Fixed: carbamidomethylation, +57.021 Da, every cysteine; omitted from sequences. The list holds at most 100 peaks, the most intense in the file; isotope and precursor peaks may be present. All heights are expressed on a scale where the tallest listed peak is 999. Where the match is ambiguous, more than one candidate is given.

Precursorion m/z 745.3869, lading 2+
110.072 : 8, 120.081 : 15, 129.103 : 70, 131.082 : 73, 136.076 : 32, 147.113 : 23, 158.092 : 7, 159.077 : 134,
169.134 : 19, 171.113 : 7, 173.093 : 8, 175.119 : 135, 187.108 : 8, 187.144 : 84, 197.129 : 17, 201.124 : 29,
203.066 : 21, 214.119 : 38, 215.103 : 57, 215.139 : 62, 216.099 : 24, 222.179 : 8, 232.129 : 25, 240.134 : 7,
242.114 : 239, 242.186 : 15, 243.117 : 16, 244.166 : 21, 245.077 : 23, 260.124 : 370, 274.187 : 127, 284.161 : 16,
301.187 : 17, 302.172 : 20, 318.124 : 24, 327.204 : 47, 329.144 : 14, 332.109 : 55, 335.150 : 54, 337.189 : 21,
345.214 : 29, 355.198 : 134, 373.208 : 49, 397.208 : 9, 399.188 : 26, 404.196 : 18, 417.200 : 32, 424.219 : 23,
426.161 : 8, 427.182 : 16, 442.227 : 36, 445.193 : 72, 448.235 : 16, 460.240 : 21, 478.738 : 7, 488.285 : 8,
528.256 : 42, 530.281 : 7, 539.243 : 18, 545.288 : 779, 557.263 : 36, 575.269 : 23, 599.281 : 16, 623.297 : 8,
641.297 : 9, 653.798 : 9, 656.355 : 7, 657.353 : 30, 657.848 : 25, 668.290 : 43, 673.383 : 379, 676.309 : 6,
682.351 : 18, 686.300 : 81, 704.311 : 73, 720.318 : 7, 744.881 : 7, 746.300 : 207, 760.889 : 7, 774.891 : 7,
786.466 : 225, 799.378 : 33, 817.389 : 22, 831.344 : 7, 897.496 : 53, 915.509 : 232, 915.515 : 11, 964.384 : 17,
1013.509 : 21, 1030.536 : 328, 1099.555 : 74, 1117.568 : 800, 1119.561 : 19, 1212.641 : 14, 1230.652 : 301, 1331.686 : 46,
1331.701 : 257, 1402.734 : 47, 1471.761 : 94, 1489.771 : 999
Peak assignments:
  175.119 y1 +R
  335.150 y2 +C
  448.235 y3 +I
  545.288 y4 +P
  673.383 y5 +K
  786.466 y6 +I
  915.509 y7 +E
  1030.536 y8 +D
  1117.568 y9 +S
  1230.652 y10 +L
  1331.701 y11 +T
  1402.734 y12 +A
  159.077 b2 +SA
  260.124 b3 +T
  373.208 b4 +L
  460.240 b5 +S
  575.269 b6 +D
  704.311 b7 +E
  817.389 b8 +I
  158.092 y1-NH3
  318.124 y2-NH3
  528.256 y4-NH3
  656.355 y5-NH3
  897.496 y7-H2O
  1013.509 y8-NH3
  1099.555 y9-H2O
  1212.641 y10-H2O
  657.353 y11-H2O(2+)
  242.114 b3-H2O
  355.198 b4-H2O
  442.227 b5-H2O
  557.263 b6-H2O
  686.300 b7-H2O
  799.378 b8-H2O
  131.082 a2
  232.129 a3
  345.214 a4
  1489.771 parent
  173.093 internal-AT
  187.144 internal-TL-CO
  197.129 internal-TL-H2O
  201.124 internal-LS
  203.066 internal-SD
  215.139 internal-TL
  242.186 internal-IK
  245.077 internal-DE
  284.161 internal-TLS-H2O
  302.172 internal-TLS
  332.109 internal-SDE
  417.200 internal-TLSD
  445.193 internal-LSDE
  243.117 b3-H2O iso1
Match: SATLSDEIKPICR
Match probability: 99%
Mods: only the fixed ones
Formula: C62H108N18O22S
Monoisotopic mass: 1488.7606 Da
Error: -0.9 ppm
Matched intensity: 84%
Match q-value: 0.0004
Order not shown by the fragments: none

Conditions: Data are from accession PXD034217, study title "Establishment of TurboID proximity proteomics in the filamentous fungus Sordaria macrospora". The sample was taken from Sordaria macrospora. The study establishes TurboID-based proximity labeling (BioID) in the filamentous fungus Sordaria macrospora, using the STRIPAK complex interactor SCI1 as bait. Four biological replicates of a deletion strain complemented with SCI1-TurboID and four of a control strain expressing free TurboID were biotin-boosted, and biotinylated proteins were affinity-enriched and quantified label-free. The sample: material: mycelium; medium: Sordaria Westergaard's medium with 50 nM biotin and 40 mg/L arginine; time: 4 days growth; treatment: biotin boost 10 µM, 30 min; extract: biotin affinity purification (Strep-Tactin). Proteolysis: trypsin. Instrument for these spectra: Q Exactive HF. Peaks come from MaxQuant's processed lists, in which most multiply charged fragments are given as 1+.